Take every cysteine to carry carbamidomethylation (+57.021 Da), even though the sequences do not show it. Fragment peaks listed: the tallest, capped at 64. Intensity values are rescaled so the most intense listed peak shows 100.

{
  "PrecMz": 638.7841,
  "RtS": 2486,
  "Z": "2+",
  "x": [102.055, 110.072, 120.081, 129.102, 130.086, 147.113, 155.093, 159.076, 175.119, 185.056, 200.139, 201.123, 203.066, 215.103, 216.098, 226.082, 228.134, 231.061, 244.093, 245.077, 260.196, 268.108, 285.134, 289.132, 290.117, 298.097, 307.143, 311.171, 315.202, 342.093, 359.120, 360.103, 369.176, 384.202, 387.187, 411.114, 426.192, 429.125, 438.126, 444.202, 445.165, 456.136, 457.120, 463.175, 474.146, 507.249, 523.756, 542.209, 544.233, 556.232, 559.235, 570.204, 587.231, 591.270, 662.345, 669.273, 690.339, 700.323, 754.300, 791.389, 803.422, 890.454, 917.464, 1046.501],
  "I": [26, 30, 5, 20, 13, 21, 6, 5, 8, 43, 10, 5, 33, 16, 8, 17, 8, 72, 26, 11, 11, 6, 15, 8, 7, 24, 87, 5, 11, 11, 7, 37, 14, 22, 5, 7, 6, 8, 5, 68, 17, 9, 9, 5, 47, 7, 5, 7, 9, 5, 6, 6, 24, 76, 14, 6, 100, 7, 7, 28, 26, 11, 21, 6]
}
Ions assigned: 690.339 [y5] | 307.143 [y2] | 591.270 [y4] | 231.061 [b2] | 444.202 [y3] | 474.146 [b4] | 360.103 [b3] | 203.066 [a2] | 110.072 [immonium H] | 244.093 [internal EN] | 803.422 [y6] | 102.055 [immonium E] | 587.231 [b5] | 298.097 [internal HC] | 384.202 [internal VFH] | 917.464 [y7] | 147.113 [y1] | 129.102 [y1-H2O] | 445.165 [internal FHC] | 226.082 [internal EN-H2O] | 285.134 [internal FH] | 130.086 [y1-NH3] | 245.077 [internal DE] | 342.093 [b3-H2O] | 200.139 [internal NI-CO] | 456.136 [b4-H2O] | 457.120 [b4-NH3] | 544.233 [internal VFHC] | 289.132 [y2-H2O] | 228.134 [internal NI] | 216.098 [internal EN-CO] | 290.117 [y2-NH3] | 359.120 [internal DEN] | 669.273 [b6-NH3] | 426.192 [y3-H2O] | 1046.501 [y8] | 570.204 [b5-NH3] | 559.235 [a5] | 120.081 [immonium F] | 523.756 [y8++]
Putative IDs:
#1 DDENIVFHCK - 99%
Modifications: only the fixed ones
Formula: C54H81N15O19S
Share of listed intensity explained: 80%
Backbone bonds with an ion: 8 of 9
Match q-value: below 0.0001
Observed mass: 1275.554 Da
Further peaks fit a co-eluting peptide: VDATVESEVATR, charge 2, m/z 638.82; its peaks: 175.119 [y1] | 215.103 [b2] | 387.187 [b4] | 662.345 [y6] | 791.389 [y7] | 890.454 [y8]

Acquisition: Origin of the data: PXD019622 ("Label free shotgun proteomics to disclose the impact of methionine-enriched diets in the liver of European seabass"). The sample analysed here came from Dicentrarchus labrax. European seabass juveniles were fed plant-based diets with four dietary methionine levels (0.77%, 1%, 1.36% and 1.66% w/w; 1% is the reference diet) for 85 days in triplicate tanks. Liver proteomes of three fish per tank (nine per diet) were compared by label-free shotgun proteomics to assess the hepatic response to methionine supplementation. Sample conditions: material: liver; time: 85 days of feeding. Proteolytic enzyme: trypsin. Instrument used: Q Exactive.